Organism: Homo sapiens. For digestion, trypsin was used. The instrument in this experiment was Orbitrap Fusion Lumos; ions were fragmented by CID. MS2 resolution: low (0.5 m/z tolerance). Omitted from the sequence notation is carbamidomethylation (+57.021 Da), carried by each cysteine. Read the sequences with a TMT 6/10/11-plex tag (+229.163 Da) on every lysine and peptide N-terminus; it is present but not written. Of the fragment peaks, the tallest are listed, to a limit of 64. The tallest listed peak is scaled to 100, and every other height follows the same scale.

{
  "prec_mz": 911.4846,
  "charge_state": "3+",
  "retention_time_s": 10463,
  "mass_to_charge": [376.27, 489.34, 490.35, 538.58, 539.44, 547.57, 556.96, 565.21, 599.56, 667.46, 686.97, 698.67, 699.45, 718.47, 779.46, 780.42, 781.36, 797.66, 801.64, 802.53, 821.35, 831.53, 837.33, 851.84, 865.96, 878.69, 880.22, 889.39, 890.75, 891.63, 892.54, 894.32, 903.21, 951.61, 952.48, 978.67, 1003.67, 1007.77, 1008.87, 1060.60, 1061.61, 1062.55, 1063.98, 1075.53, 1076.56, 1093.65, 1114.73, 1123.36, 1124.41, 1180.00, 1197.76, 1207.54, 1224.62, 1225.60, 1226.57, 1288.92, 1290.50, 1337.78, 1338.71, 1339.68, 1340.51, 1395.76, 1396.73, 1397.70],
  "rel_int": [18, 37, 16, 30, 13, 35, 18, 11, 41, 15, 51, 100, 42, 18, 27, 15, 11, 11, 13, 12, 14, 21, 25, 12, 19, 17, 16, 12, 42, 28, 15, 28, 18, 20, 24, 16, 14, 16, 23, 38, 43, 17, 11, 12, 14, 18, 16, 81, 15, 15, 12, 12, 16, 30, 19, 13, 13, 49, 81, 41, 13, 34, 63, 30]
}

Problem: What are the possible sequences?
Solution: GYLTDLNSMIPTHGGDINDIK
Certainty: almost certain, 99%
Not ruled out: n/a

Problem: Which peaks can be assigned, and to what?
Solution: y_1+ 376.27; y_2+ 489.34; y_4+ 718.47; y_5+ 831.53; y_7+ 1003.67; y_8+ 1060.60; y_9+ 1197.76; y_9++ 599.56; y_11+ 1395.76; y_11++ 698.67; b_5+ 779.46; b_8+ 1093.65; b_9+ 1224.62; b_10+ 1337.78; b_16++ 951.61; b_8-H2O+ 1075.53; y_13+++ or b_8++ 547.57; b_8-NH3+ or y_18-H2O++ 1076.56; y_2+ isotope 490.35; b_5+ isotope 780.42